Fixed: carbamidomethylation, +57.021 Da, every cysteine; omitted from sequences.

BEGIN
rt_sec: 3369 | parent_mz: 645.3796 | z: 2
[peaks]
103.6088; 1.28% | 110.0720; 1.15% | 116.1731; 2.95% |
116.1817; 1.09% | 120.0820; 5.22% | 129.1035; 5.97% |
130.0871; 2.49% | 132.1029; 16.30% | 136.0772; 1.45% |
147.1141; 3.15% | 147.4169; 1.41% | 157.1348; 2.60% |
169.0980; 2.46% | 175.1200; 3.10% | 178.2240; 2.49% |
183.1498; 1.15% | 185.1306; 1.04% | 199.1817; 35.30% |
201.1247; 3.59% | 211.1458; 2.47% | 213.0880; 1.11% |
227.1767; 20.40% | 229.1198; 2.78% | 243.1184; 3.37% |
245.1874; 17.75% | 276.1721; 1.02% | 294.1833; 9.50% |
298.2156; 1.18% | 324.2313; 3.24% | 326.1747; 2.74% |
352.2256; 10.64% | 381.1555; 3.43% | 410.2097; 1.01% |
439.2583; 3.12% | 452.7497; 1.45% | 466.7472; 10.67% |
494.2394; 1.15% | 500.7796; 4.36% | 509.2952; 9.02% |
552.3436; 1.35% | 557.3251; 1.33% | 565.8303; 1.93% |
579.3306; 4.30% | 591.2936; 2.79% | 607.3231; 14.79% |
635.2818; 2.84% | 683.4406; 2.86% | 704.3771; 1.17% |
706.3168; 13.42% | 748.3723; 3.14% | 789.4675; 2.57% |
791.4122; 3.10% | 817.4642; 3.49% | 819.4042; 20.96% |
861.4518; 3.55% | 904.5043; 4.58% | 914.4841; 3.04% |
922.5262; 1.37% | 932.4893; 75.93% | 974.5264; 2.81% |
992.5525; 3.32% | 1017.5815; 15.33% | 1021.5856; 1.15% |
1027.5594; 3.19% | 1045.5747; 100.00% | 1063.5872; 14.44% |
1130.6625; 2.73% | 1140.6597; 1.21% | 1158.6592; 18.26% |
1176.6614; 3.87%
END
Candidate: LLAGDHPIDLLL
Conf.: 0.99
Modified residues: none; Calculated mass: 1288.7391 Da; Precursor error: +4.3 ppm; Explained intensity: 74%; Cleavages seen: 9 of 11; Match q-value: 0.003; Measured neutral mass: 1288.745 Da; Cleavage: one end was not made by the enzyme
Peak identities: b10 at 1045.5747 | b9 at 932.4893 | a2 at 199.1817 | b2 at 227.1767 | b11 at 1158.6592 | y2 at 245.1874 | y1 at 132.1029 | a10 at 1017.5815 | b6 at 607.3231 | y10 at 1063.5872 | b9²⁺ at 466.7472 | a9 at 904.5043 | a6 at 579.3306 | y11 at 1176.6614 | ID-CO internal at 201.1247 | b8 at 817.4642 | AGDH internal at 381.1555 | y9 at 992.5525 | b10-H2O at 1027.5594 | PIDL internal at 439.2583 | b9-H2O at 914.4841 | y6 at 683.4406 | ID internal at 229.1198 | PID internal at 326.1747 | a11 at 1130.6625 | LA-CO internal at 157.1348 | a8 at 789.4675 | PI internal at 211.1458 | PIDLL internal at 552.3436 | b3 at 298.2156 | b7 at 704.3771 | immonium H at 110.0720 | PI-CO internal at 183.1498 | LA internal at 185.1306

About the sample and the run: Sample conditions: run type: standard; material: synthetic tryptic peptide pool. Which instrument and fragmentation? Orbitrap Fusion ETD and HCD. Material: synthetic peptides.